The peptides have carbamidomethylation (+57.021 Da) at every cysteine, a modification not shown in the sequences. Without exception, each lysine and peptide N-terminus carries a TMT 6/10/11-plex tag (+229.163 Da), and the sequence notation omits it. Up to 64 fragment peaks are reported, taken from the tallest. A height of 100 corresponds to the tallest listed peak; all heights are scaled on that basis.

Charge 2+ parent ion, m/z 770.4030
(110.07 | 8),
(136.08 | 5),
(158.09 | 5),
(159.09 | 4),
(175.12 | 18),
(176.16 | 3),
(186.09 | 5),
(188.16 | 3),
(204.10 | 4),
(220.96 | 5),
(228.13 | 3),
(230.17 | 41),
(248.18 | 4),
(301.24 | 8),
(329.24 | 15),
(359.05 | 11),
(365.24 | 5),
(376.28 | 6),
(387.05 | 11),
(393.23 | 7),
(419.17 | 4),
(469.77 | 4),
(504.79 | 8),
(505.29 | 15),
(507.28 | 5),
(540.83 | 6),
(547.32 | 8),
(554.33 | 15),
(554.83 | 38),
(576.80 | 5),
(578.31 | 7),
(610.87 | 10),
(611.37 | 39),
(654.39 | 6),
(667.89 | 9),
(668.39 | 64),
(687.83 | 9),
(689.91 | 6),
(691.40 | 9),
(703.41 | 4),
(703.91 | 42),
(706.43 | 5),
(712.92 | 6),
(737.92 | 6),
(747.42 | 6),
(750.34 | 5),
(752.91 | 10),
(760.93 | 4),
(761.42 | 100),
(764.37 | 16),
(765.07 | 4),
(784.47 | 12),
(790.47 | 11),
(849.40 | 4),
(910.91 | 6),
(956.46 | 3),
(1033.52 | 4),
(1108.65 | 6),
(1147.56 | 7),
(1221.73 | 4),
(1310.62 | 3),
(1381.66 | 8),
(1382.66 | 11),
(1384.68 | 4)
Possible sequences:
1. YNAIVWQCTR (0.80)
Observed mass: 1538.791 Da
Interpreted peaks: 136.08 -> immonium Y | 158.09 -> y1-17 | 159.09 -> immonium W | 175.12 -> y1 | 230.17 -> intact tag | 365.24 -> a1 | 393.23 -> b1 | 419.17 -> y3-17 | 507.28 -> b2 | 578.31 -> b3 | 691.40 -> b4 | 750.34 -> y5 | 790.47 -> b5 | 849.40 -> y6 | 1033.52 -> y8 | 1147.56 -> y9

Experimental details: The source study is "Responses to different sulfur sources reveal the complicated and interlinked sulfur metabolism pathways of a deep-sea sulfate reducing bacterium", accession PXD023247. Sampled organism(s): Oceanidesulfovibrio marinus. The sample: run type: fraction series; strain: CS1; material: cells. Digestion was done with trypsin. MS2 spectra: HCD, acquired on Q Exactive Plus.